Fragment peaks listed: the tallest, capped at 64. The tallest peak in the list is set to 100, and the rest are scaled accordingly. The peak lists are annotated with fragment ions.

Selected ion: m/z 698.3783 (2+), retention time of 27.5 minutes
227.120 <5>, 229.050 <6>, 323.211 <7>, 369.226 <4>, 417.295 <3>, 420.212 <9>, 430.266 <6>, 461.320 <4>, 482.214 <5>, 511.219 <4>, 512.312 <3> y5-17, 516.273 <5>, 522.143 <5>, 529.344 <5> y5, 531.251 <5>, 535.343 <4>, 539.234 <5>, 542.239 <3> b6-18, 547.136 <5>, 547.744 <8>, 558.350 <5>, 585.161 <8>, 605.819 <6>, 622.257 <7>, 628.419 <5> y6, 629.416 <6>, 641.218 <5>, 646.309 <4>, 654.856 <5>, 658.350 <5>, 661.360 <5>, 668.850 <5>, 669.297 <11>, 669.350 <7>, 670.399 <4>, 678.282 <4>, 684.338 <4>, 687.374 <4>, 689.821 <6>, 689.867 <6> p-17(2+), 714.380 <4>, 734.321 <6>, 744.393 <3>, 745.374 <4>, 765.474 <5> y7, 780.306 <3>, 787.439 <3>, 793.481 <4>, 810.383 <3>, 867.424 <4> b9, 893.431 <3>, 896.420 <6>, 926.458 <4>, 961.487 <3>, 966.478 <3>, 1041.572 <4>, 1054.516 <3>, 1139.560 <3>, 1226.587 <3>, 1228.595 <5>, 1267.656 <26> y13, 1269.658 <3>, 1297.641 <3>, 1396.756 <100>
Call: KDMGGAAHVLALGR (0.90)
Chemical formula: C59H102N20O17S
Calculated monoisotopic mass: 1394.7453 Da
Precursor mass error: -2.3 ppm
Bond coverage: 4 of 13
Observed mass: 1394.742 Da
Residues the ladder does not order: D2-A7, L10-R14

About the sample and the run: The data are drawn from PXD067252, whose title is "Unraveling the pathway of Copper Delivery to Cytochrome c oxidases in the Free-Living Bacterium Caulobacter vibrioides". The sample material stems from Caulobacter vibrioides NA1000. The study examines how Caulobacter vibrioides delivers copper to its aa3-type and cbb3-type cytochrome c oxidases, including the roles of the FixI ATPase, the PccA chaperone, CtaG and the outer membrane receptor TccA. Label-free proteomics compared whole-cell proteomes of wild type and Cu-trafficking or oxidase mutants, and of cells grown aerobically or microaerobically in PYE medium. Recorded for this sample: strain: NA1000; material: whole cells. The proteins underwent trypsin digestion. Recorded on timsTOF Pro.